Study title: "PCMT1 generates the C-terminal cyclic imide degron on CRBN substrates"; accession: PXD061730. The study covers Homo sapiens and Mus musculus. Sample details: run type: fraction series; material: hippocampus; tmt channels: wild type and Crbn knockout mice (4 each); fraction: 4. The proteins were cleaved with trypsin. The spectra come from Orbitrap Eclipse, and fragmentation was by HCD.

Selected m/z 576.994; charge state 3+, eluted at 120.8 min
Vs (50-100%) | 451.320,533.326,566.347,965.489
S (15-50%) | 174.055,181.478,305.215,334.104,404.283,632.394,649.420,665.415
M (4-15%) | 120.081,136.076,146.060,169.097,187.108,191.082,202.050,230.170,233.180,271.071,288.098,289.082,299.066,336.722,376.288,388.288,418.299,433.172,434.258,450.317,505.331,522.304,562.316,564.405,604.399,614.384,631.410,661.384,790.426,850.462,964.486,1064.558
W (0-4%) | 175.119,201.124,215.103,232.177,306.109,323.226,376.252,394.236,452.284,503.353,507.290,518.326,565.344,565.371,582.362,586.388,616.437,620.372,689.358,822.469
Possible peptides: {"[+304.2071]-VEVW[+31.9898]DVVDK[+304.2071]": "90%"}
Modifications: a TMTpro tag on the N-terminus, dioxidation on W4 and a TMTpro tag on K9; Chemical formula: C66[13C]14H127N13[15N]4O24; Share of listed intensity explained: 64%; Bond coverage: 8 of 8; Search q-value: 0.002; Order not fixed by the main ion series: none
Peak assignments:
451.320  y(1)
566.347  y(2)
665.415  y(3)
404.283  b(1)
533.326  b(2)
632.394  b(3)
850.462  b(4)
965.489  b(5)
1064.558  b(6)
614.384  b(3)-H2O
376.288  a(1)
505.331  a(2)
604.399  a(3)
822.469  a(4)
187.108  int. DV-CO
215.103  int. DV
306.109  int. W[+31.9898]D-CO
334.104  int. W[+31.9898]D
433.172  int. VW[+31.9898]D
305.215  tag ion